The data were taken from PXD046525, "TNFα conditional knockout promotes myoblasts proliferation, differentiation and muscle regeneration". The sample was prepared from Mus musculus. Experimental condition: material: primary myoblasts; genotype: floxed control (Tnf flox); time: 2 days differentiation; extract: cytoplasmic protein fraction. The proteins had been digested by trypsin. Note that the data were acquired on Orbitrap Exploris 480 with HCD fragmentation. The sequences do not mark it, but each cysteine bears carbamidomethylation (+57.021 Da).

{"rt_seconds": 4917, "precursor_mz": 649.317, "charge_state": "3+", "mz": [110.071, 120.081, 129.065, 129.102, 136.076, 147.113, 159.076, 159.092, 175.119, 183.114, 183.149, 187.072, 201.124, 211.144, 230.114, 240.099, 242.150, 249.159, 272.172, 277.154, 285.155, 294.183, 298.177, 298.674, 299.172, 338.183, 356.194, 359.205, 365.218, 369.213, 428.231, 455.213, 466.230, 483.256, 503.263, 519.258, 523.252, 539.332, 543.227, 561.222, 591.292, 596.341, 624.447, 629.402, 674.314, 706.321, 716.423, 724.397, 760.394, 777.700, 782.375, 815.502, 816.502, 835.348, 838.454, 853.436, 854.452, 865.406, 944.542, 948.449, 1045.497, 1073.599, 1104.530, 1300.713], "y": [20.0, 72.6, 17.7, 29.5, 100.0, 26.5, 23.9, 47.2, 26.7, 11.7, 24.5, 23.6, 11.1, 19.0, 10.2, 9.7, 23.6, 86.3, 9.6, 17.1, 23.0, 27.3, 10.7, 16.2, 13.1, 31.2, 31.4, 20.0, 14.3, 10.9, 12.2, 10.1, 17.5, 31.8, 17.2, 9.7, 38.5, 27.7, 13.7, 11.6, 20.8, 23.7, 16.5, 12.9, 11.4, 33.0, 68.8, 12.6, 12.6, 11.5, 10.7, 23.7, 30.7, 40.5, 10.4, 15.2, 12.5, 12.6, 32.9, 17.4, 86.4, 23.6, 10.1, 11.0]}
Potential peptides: {"DASTWIQVPLEDTMSPR": "near certain"}
Mods: none
Formula: C84H132N22O29S
Calculated mass: 1944.9251 Da
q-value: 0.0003
Protein: Interleukin-6 receptor subunit beta (Il6st, Q00560)
Organism: Mus musculus
Residues the ladder does not order: D1-A2, S3-I6, Q7-V8, L10-E11, T13-M14
Peak identities: 1045.497 y9+ | 159.092 imm W | 523.252 y9++ | 706.321 y6+ | 175.119 y1+ | 159.076 a2+ | 187.072 b2+ | 591.292 y5+ | 359.205 y3+ | 948.449 y8+ | 543.227 b5-H2O+ | 428.231 int WIQ | 674.314 b6+ | 455.213 int PLED | 272.172 y2+